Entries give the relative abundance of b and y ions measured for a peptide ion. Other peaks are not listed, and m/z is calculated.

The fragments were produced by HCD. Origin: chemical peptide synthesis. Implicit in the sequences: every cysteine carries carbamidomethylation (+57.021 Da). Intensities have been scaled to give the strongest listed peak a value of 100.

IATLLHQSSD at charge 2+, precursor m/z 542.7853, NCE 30
900.442(100.0%) = y8
185.128(93.0%) = b2
971.479(51.0%) = y9
573.226(50.0%) = y5
686.310(41.0%) = y6
221.077(27.0%) = y2
799.394(27.0%) = y7
286.176(25.0%) = b3
134.045(17.0%) = y1
436.167(11.0%) = y4
864.494(9.0%) = b8
450.725(8.0%) = y8++
777.462(6.0%) = b7
308.109(4.0%) = y3
399.260(4.0%) = b4
649.403(4.0%) = b6
476.267(3.0%) = b9++
389.235(2.0%) = b7++
400.201(2.0%) = y7++
486.243(2.0%) = y9++

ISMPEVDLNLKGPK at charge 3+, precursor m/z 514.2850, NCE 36
605.346(100.0%) = y11++
983.588(73.0%) = y9
884.520(68.0%) = y8
201.123(48.0%) = b2
301.187(48.0%) = y3
1112.631(35.0%) = y10
769.493(33.0%) = y7
656.409(29.0%) = y6
429.282(28.0%) = y4
1209.684(26.0%) = y11
542.366(17.0%) = y5
244.166(13.0%) = y2
492.298(12.0%) = y9++
147.113(8.0%) = y1
385.250(8.0%) = y7++
556.819(7.0%) = y10++
670.866(6.0%) = y12++
442.764(4.0%) = y8++
429.217(2.0%) = b4

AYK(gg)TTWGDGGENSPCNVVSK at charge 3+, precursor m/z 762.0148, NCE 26
803.408(100.0%) = y7
402.208(38.0%) = y7++
1004.483(31.0%) = y9
234.145(28.0%) = y2
477.246(27.0%) = b3
890.440(27.0%) = y8
333.213(17.0%) = y3
865.420(14.0%) = b6
1025.468(14.0%) = y18++
741.318(13.0%) = b13++
1025.950(13.0%) = b18++
710.312(12.0%) = y14++
578.293(9.0%) = b4
679.341(9.0%) = b5
1280.554(9.0%) = b11
147.113(8.0%) = y1
1037.469(8.0%) = b8
706.355(7.0%) = y6
1133.526(7.0%) = y10
235.108(6.0%) = b2
432.282(6.0%) = y4
445.724(6.0%) = y8++
853.876(6.0%) = y16++
976.416(6.0%) = b17++
1151.512(6.0%) = b10
546.325(5.0%) = y5
1094.490(5.0%) = b9
1481.629(5.0%) = b13
624.288(4.0%) = y12++
697.802(4.0%) = b12++
904.399(4.0%) = y17++
922.442(4.0%) = b7
1190.547(4.0%) = y11
640.781(3.0%) = b11++
567.266(2.0%) = y10++

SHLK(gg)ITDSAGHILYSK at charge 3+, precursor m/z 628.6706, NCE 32
225.098(100.0%) = b2
147.113(60.0%) = y1
631.318(50.0%) = b11++
338.182(38.0%) = b3
234.145(37.0%) = y2
817.457(30.0%) = y7
397.208(28.0%) = y3
510.292(27.0%) = y4
580.320(23.0%) = b4
744.402(23.0%) = b13++
488.267(22.0%) = y9++
623.376(22.0%) = y5
687.860(20.0%) = b12++
380.721(18.0%) = y6++
1191.600(16.0%) = y11
773.915(15.0%) = y13++
409.232(14.0%) = y7++
1124.569(14.0%) = b10
596.304(13.0%) = y11++
693.404(13.0%) = b5
760.435(13.0%) = y6
909.479(13.0%) = b7
830.457(12.0%) = y14++
975.526(10.0%) = y9
1090.553(10.0%) = y10
199.108(8.0%) = y3++
794.452(8.0%) = b6
888.494(8.0%) = y8
444.751(7.0%) = y8++
652.846(6.0%) = y12++
1304.684(6.0%) = y12
290.664(4.0%) = b4++

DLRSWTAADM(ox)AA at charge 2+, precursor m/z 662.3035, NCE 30
1016.480(100.0%) = b9
830.416(63.0%) = b7
901.453(61.0%) = b8
508.743(49.0%) = b9++
759.378(37.0%) = b6
161.092(26.0%) = y2
658.331(26.0%) = b5
1163.515(25.0%) = b10
308.127(21.0%) = y3
582.261(19.0%) = b10++
451.230(16.0%) = b8++
385.219(14.0%) = b3
415.711(14.0%) = b7++
423.154(10.0%) = y4
472.251(7.0%) = b4
229.118(6.0%) = b2
494.192(4.0%) = y5
565.229(4.0%) = y6

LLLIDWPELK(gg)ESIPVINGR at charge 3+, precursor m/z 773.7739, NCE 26
655.389(100.0%) = y6
227.175(37.0%) = b2
783.436(36.0%) = y13++
1047.073(30.0%) = y17++
328.198(28.0%) = y6++
340.259(28.0%) = b3
990.531(24.0%) = y16++
876.476(22.0%) = y14++
933.989(18.0%) = y15++
754.450(15.0%) = b6
855.505(8.0%) = y8
984.547(8.0%) = y9
568.370(7.0%) = b5
453.344(6.0%) = b4
768.473(6.0%) = y7
1093.629(6.0%) = b9
459.267(5.0%) = y4
232.140(4.0%) = y2
346.183(4.0%) = y3
776.424(4.0%) = b12++
980.545(4.0%) = b8
558.336(3.0%) = y5
613.846(3.0%) = y10++
670.388(3.0%) = y11++
1226.685(3.0%) = y10
1664.926(3.0%) = b13
668.387(2.0%) = b10++
832.967(2.0%) = b13++
1103.615(2.0%) = y18++
1551.842(2.0%) = b12
1565.865(2.0%) = y13
175.119(1.0%) = y1
384.740(1.0%) = y7++

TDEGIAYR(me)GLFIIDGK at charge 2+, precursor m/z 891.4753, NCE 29
204.134(100.0%) = y2
783.438(95.0%) = y14++
1578.816(92.0%) = b14
319.161(68.0%) = y3
1463.789(61.0%) = b13
1350.705(59.0%) = b12
432.245(48.0%) = y4
1237.621(41.0%) = b11
718.917(33.0%) = y13++
1090.553(23.0%) = b10
1266.720(20.0%) = y11
619.314(16.0%) = b11++
1635.838(11.0%) = b15
692.398(9.0%) = y6
147.113(8.0%) = y1
675.856(7.0%) = b12++
1195.683(7.0%) = y10
545.329(6.0%) = y5
217.082(5.0%) = b2
403.146(5.0%) = b4

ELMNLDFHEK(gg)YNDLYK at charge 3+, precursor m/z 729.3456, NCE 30
906.931(100.0%) = y13++
972.451(97.0%) = y14++
793.368(67.0%) = y11++
849.910(63.0%) = y12++
735.854(47.0%) = y10++
243.134(32.0%) = b2
310.176(26.0%) = y2
662.320(26.0%) = y9++
147.113(18.0%) = y1
815.393(15.0%) = y6
423.260(13.0%) = y3
1186.574(13.0%) = y8
652.330(9.0%) = y5
1057.531(9.0%) = y7
1323.633(6.0%) = y9
538.287(4.0%) = y4
1028.994(4.0%) = y15++
374.174(2.0%) = b3
686.322(2.0%) = b10++
824.875(2.0%) = b12++
1470.701(2.0%) = y10
593.791(1.0%) = y8++

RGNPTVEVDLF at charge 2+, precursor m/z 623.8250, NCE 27
968.480(100.0%) = b9
754.384(40.0%) = b7
625.342(37.0%) = b6
166.086(25.0%) = y1
1081.564(20.0%) = b10
377.696(16.0%) = b7++
853.453(16.0%) = b8
279.170(14.0%) = y2
427.230(11.0%) = b8++
526.273(10.0%) = b5
328.173(7.0%) = b3
484.743(6.0%) = b9++
313.174(2.0%) = b6++
394.197(2.0%) = y3
541.285(2.0%) = b10++
263.640(1.0%) = b5++

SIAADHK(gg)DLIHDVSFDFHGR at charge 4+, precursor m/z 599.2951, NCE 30
732.019(100.0%) = y18+++
1013.487(33.0%) = b17++
779.376(31.0%) = y13++
201.123(30.0%) = b2
608.778(27.0%) = y10++
258.638(21.0%) = y4++
865.395(20.0%) = y7
939.953(18.0%) = b16++
708.340(17.0%) = y17+++
665.320(14.0%) = y11++
684.661(12.0%) = y16+++
406.188(11.0%) = y10+++
516.268(10.0%) = y4
631.295(10.0%) = y5
232.140(9.0%) = y2
646.319(9.0%) = y15+++
175.119(8.0%) = y1
185.103(8.0%) = y3++
272.160(8.0%) = b3
595.283(8.0%) = b6
900.445(8.0%) = y14++
1079.490(8.0%) = y9
964.464(7.0%) = y8
369.199(6.0%) = y3
540.249(5.0%) = y9++
658.341(4.0%) = b11++
721.862(4.0%) = y12++
765.389(4.0%) = b13++
808.905(4.0%) = b14++
316.151(2.0%) = y5++